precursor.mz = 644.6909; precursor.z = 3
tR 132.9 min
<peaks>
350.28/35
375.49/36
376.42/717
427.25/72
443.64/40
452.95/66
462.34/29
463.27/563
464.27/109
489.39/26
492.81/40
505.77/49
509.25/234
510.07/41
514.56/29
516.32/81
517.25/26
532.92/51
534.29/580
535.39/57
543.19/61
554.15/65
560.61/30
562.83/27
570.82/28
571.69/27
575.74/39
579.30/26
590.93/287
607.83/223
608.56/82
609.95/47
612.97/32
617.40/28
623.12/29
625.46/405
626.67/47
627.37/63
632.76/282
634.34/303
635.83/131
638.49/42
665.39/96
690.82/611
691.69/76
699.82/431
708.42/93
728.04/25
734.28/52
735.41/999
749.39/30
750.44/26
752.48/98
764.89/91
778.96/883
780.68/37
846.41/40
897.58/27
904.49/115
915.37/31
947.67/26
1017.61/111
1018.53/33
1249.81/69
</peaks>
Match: [TMT6plex]-DSLYPVIYSMASK[TMT6plex] [99%]
Error: +1.5 ppm; Share of listed intensity explained: 75%; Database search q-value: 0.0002; Residues the ladder does not order: D1-Y4, P5-V6
Explained peaks: y1 = 376.42; b6 2+ = 452.95; y2 = 463.27; y2 M+1 = 464.27; b7 2+ = 509.25; y3-H2O = 516.32; y3 = 534.29; y3 M+1 = 535.39; b8 2+ = 590.93; y9 2+ = 612.97; b9-H2O 2+ = 625.46; b9 2+ = 634.34; y4 = 665.39; b10-H2O 2+ = 690.82; b10 2+ = 699.82; b4 = 708.42; b11 2+ = 735.41; y5 = 752.48; b12 2+ = 778.96; b6 = 904.49; b7 = 1017.61; b7 M+1 = 1018.53

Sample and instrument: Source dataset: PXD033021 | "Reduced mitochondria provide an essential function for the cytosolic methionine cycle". Sample origin: Paratrimastix pyriformis. Conditions of this sample: material: cells; tmt channels: differential centrifugation subcellular fractions (LOPIT). Cleavage enzyme: trypsin. Setup: Orbitrap Fusion, CID. Fragments were measured at unit resolution, so match them within 0.5 m/z.